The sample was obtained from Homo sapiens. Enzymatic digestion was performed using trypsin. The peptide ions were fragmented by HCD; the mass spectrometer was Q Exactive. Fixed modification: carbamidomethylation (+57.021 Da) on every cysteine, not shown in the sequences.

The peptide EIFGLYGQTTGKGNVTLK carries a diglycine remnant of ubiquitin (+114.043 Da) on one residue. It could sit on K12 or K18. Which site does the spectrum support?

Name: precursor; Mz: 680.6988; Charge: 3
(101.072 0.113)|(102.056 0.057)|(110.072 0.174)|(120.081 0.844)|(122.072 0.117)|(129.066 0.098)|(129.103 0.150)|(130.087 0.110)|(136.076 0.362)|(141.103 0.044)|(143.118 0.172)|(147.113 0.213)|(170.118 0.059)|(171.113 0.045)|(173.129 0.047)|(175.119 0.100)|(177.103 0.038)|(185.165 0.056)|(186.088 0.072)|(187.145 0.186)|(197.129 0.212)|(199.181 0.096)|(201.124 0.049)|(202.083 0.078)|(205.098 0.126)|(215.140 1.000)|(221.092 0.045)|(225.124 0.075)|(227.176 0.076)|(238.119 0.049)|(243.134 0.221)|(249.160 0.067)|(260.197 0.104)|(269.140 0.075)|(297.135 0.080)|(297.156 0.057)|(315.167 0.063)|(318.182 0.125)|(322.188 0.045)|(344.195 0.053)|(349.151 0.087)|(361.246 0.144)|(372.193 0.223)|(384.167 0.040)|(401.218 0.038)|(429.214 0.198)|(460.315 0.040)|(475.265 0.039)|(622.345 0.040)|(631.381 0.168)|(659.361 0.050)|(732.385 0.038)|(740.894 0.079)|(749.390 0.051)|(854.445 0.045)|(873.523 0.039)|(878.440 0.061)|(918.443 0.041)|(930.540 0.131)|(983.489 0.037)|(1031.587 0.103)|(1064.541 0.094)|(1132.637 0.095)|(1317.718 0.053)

The observation of y(1) at 147.113, y(3) at 361.246 and y(6) at 631.381 is consistent with K12 and inconsistent with K18. The position is K12, as in EIFGLYGQTTGK(+114.04)GNVTLK.

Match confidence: 0.99
Assigned peaks: 147.11 [y(1)], 260.20 [y(2)], 361.25 [y(3)], 460.32 [y(4)], 631.38 [y(6)], 873.52 [y(7)], 930.54 [y(8)], 1031.59 [y(9)], 1132.64 [y(10)], 1317.72 [y(12)], 659.36 [y(12)++], 740.89 [y(13)++], 243.13 [b(2)], 129.10 [y(1)-H2O], 130.09 [y(1)-NH3], 732.39 [y(13)-NH3++], 225.12 [b(2)-H2O], 372.19 [b(3)-H2O], 429.21 [b(4)-H2O], 102.06 [a(1)], 215.14 [a(2)], 143.12 [internal-GL-CO], 171.11 [internal-GL], 173.13 [internal-VT-CO], 177.10 [internal-FG-CO], 186.09 [internal-GQ], 201.12 [internal-VT], 205.10 [internal-FG], 221.09 [internal-YG], 297.16 [internal-NVT-H2O], 315.17 [internal-NVT], 318.18 [internal-IFG], 349.15 [internal-YGQ], 401.22 [internal-TGK(+114.04)], 101.07 [immonium Q], 120.08 [immonium F], 136.08 [immonium Y]